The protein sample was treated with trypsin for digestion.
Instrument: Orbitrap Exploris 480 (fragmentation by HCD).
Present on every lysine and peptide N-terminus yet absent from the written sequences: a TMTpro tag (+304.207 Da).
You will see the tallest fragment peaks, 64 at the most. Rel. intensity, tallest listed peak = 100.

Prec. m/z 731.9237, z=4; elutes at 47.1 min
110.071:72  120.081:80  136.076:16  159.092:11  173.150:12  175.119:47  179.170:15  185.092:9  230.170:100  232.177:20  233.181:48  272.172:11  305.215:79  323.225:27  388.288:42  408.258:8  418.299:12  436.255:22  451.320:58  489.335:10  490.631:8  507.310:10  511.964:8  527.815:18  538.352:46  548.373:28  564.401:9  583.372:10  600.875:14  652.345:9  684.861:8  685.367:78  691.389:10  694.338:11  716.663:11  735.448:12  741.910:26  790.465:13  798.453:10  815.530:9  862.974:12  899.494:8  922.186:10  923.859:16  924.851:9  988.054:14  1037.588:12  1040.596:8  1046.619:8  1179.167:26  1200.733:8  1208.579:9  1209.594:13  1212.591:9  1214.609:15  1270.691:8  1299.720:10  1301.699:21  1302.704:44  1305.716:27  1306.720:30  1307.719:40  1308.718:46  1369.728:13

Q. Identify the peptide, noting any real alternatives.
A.
  MKGEAEDILETEKSK [0.99]

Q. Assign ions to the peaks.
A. 305.215 cleaved tag, 685.367 b7++, 451.320 y1, 538.352 y2, 741.910 b8++, 436.255 b1, 527.815 b4++, 600.875 y5++, 1369.728 b7, 1037.588 b4-NH3, 862.974 b10++, 798.453 b9++, 408.258 a1